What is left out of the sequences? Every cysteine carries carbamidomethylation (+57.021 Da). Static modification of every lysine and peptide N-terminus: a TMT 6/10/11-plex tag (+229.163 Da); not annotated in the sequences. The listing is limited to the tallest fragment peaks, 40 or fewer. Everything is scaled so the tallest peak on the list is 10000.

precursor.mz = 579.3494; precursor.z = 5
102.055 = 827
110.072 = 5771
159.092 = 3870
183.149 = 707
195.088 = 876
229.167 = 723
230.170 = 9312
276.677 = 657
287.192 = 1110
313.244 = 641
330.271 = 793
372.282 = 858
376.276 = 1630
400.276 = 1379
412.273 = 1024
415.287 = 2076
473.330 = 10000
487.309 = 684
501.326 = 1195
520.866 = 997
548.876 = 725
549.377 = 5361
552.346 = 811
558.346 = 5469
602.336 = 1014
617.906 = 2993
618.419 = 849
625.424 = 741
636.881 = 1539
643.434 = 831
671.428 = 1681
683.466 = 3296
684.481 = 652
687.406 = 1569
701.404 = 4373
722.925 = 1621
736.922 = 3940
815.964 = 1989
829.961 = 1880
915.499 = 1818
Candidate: GITGIEDKEAWHGKPLPK
Reliability: 99%
Competing matches: none found
Monoisotopic mass: 2891.7044 Da | Mass error: +2.1 ppm | Explained intensity: 88% | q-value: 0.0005 | Protein: Transketolase (Tkt, P40142) | Position in protein: 247-264 | Organism: Mus musculus | Order not shown by the fragments: E6-D7, P15-L16
What each peak is:
ion	m/z
y1	376.276
y2	473.330
y4	683.466
y5^2	520.866
y6^2	549.377
y7^2	617.906
y7^3	412.273
b1	287.192
b2	400.276
b3	501.326
b4	558.346
b5	671.428
b7	915.499
b8^2	636.881
b9^2	701.404
b10^2	736.922
b11^2	829.961
a2	372.282
a5	643.434
internal-HG	195.088
internal-GK	415.287
internal-KE	487.309
internal-HGK	552.346
internal-EDK	602.336
internal-GKPL	625.424
Imm-E	102.055
Imm-H	110.072
Imm-W	159.092
whole tag	230.170

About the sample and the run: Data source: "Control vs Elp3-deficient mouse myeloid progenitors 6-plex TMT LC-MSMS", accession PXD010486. The sample derives from Mus musculus. Sample details: material: bone marrow myeloid progenitor cells (Lineage- Sca1- Kit+); genotypes mixed: control (Elp3 floxed) and Elp3-deficient (Elp3 floxed vav-iCre), 3 each. The protease here was trypsin. The instrument in this experiment was Q Exactive.